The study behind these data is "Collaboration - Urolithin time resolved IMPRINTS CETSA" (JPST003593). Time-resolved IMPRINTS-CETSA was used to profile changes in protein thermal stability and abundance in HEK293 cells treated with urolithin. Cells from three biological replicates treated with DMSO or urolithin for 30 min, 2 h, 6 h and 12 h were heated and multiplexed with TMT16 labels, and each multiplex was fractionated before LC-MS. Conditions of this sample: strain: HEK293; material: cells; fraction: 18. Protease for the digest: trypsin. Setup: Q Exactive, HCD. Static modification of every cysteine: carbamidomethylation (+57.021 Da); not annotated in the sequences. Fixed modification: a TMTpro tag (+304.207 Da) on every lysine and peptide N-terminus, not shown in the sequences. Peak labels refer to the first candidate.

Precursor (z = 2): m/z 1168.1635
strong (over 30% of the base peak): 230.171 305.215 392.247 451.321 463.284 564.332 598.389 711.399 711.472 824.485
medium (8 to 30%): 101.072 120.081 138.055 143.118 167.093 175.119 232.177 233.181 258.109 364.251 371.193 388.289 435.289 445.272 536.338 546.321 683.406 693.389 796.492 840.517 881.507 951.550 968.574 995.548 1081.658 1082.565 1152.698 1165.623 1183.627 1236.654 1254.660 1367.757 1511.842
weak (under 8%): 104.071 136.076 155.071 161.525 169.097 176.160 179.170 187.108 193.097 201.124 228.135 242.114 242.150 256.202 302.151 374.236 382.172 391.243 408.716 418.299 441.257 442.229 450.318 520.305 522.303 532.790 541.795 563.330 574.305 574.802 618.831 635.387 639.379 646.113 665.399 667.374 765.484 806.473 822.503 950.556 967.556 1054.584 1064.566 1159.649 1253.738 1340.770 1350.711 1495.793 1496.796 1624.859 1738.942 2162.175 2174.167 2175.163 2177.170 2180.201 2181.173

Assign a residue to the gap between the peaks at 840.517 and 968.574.
Gap of 128.057 observed, consistent with residue mass 128.059 for glutamine (Q).

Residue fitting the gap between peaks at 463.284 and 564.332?
Gap 101.048: threonine (T), residue mass 101.048.

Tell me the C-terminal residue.
The residue is lysine (K).

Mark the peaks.
451.321 [y1] | 598.389 [y2] | 711.472 [y3] | 840.517 [y4] | 968.574 [y5] | 1081.658 [y6] | 1152.698 [y7] | 1253.738 [y8] | 1340.770 [y9] | 1511.842 [y11] | 392.247 [b1] | 463.284 [b2] | 564.332 [b3] | 711.399 [b4] | 824.485 [b5] | 881.507 [b6] | 995.548 [b7] | 1183.627 [b9] | 1254.660 [b10] | 1367.757 [b11] | 1624.859 [b13] | 822.503 [y4-H2O] | 950.556 [y5-H2O] | 951.550 [y5-NH3] | 445.272 [b2-H2O] | 546.321 [b3-H2O] | 693.389 [b4-H2O] | 806.473 [b5-H2O] | 1064.566 [b8-H2O] | 1165.623 [b9-H2O] | 1236.654 [b10-H2O] | 1350.711 [b11-NH3] | 364.251 [a1] | 435.289 [a2] | 536.338 [a3] | 683.406 [a4] | 796.492 [a5] | 967.556 [a7] | 1159.649 [prec-NH3++] | 242.150 [IQ internal] | 258.109 [QE internal] | 371.193 [IQE internal] | 442.229 [AIQE internal] | 101.072 [imm. Q] | 120.081 [imm. F] | 305.215 [intact tag]

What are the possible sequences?
1. SATFIGNSTAIQELFK, probability 0.99

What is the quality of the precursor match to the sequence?
Computed m/z 1168.1613, giving +1.9 ppm error.